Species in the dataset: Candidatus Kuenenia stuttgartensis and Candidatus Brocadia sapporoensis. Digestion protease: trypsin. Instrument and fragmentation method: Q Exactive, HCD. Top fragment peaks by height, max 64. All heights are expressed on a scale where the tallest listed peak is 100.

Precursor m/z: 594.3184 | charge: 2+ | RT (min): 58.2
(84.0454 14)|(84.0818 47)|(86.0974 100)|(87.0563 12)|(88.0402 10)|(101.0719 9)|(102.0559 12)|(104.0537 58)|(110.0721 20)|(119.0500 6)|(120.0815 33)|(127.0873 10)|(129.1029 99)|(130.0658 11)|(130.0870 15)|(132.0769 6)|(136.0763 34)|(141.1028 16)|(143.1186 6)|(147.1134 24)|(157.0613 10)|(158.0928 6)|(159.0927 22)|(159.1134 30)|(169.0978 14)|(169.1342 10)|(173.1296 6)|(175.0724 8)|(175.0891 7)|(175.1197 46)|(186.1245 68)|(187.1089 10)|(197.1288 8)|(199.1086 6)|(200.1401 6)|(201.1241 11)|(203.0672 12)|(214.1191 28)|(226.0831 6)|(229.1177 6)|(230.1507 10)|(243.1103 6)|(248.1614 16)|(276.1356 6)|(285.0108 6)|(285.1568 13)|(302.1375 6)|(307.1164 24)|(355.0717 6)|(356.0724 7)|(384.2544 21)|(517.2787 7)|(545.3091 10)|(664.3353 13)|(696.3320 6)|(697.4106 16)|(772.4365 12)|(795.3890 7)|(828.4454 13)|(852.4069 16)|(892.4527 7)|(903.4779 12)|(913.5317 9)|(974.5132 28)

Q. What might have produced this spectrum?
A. NVAMNILQER [almost certain, 99%]

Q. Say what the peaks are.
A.
imm L/I: 86.10
a2: 186.12
imm M: 104.05
y1: 175.12
y8: 974.51
b2: 214.12
imm E-18: 84.05
b3: 285.16
y6: 772.44
a1: 87.06
imm E: 102.06
y7: 903.48
y4: 545.31
imm Q: 101.07
y1-17: 158.09

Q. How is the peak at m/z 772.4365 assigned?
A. Assignment for m/z 772.4365: y6, i.e. the last 6 residues (NILQER), charge 1+.

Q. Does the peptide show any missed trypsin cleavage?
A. Zero missed sites.